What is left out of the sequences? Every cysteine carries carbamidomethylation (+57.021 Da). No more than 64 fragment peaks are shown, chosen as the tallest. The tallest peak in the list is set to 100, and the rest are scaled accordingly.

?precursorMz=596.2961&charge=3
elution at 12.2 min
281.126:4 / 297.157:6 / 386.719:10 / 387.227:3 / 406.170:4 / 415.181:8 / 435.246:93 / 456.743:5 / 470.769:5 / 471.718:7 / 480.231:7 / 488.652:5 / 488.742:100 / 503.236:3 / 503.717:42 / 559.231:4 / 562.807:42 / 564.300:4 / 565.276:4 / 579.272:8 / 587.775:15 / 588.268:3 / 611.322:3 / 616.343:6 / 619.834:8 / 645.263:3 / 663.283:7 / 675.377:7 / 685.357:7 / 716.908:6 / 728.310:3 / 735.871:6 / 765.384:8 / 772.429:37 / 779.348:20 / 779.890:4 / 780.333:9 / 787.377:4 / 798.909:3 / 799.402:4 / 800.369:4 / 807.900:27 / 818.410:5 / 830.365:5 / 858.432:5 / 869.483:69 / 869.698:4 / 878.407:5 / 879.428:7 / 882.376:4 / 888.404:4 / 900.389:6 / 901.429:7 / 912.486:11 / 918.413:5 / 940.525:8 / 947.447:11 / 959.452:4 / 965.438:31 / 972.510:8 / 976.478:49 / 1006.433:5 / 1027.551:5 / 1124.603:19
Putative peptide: ATGSTMNPSAPPGEVSKR (99%)
Molecular formula: C73H123N23O27S
Monoisotopic mass: 1785.8679 Da
Error: -0.8 ppm
Explained intensity: 45%
Cleavages seen: 11 of 17
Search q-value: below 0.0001
Protein: Peptidase M10 metallopeptidase domain-containing protein (MXAN_2677, Q1D8X9)
Residues: 209-226
Observed mass: 1785.866 Da
Stretches of unproven order: G3-S4, G13-R18
Ions assigned: 386.719 is y7²⁺; 435.246 is y8²⁺; 470.769 is y9²⁺; 562.807 is y11²⁺; 611.322 is y12-NH3²⁺; 619.834 is y12²⁺; 645.263 is b7-H2O; 663.283 is b7; 675.377 is y6; 685.357 is y13²⁺; 735.871 is y14²⁺; 772.429 is y7; 798.909 is y16-H2O²⁺; 807.900 is y16²⁺; 858.432 is y17²⁺; 869.483 is y8; 900.389 is b10-H2O; 918.413 is b10; 940.525 is y9; 1027.551 is y10; 1124.603 is y11

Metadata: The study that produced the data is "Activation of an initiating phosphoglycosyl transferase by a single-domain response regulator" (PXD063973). This one is from Myxococcus xanthus DK 1622. Sample conditions: strain: DK1622 background; material: cells. The enzyme used for digestion was trypsin. Instrument used: Orbitrap Exploris 480. Fragmentation used: HCD.